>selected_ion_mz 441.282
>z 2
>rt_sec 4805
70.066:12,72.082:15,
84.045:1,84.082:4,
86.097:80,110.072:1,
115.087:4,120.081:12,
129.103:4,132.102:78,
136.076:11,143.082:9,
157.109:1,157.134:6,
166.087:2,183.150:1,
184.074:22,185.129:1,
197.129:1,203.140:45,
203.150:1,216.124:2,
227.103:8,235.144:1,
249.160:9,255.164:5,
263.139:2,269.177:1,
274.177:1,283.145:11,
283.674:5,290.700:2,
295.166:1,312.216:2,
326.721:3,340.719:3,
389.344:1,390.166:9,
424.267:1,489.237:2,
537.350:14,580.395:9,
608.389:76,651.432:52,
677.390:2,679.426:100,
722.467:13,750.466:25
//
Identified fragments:
- 132.102: y1 +L
- 203.140: y2 +A
- 274.177: y3 +A
- 424.267: b4
- 537.350: b5 +L
- 269.177: b5++
- 608.389: b6 +A
- 679.426: b7 +A
- 750.466: b8 +A
- 185.129: y2-H2O
- 580.395: a6
- 651.432: a7
- 722.467: a8
- 115.087: internal AA-CO
- 143.082: internal AA
- 70.066: Imm-P
- 86.097: Imm-L/I
Peptide: RLGPLAAAL (confidence 95%)
Modified residues: none
Molecular formula: C40H72N12O10
Theoretical neutral mass: 880.5494 Da
Explained intensity: 78%
Cleavages seen: 5 of 8
Protein match: WAP four-disulfide core domain protein 2 (WFDC2, Q14508)
Protein positions: 5-13
Organism: Homo sapiens
Order not shown by the fragments: R1-P4

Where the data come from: Organism(s): Homo sapiens. Recorded for this sample: material: ovarian tumor tissue; clinical group: high-grade serous ovarian carcinoma; extract: MHC class I immunoprecipitated peptides (W6/32). Proteolytic digestion was not part of the sample preparation. Analysis was carried out on Q Exactive HF.